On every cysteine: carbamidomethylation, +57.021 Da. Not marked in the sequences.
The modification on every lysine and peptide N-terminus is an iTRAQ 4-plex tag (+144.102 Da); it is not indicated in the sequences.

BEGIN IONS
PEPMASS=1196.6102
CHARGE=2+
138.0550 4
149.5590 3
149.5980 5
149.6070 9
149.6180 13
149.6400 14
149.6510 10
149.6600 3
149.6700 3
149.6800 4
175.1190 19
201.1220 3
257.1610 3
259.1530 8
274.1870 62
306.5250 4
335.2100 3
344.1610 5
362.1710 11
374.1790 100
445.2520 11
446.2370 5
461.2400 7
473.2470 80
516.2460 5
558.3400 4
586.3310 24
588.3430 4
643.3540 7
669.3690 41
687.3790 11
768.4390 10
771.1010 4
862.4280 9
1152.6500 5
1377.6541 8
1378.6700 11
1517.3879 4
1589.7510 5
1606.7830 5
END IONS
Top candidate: NDVITVQTPAFAESVTEGDVR
Match confidence: 0.99
Mods: only the fixed ones; Error: +0.8 ppm; Explained intensity: 76%; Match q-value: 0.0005; Protein: Dihydrolipoyllysine-residue succinyltransferase component of 2-oxoglutarate dehydrogenase complex, mitochondrial (Dlst, Q9D2G2); Protein positions: 69-89; Protein's organism: Mus musculus; Neutral mass: 2391.206 Da
Assignments: 175.12 = y1, 274.19 = y2, 446.24 = y4, 862.43 = y8, 1377.65 = y13, 1606.78 = y15, 259.15 = b1, 374.18 = b2, 473.25 = b3, 586.33 = b4, 687.38 = b5, 257.16 = y2-NH3, 1589.75 = y15-NH3, 669.37 = b5-H2O, 768.44 = b6-H2O, 445.25 = a3, 558.34 = a4, 201.12 = int(TV), 516.25 = int(PAFAE)

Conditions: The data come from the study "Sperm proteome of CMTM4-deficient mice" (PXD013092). The sample under study is from Mus musculus. Conditions of this sample: material: sperm; itraq mix: Cmtm4 knockout and wild type. The enzyme used for digestion was trypsin. Analysis was carried out on Q Exactive.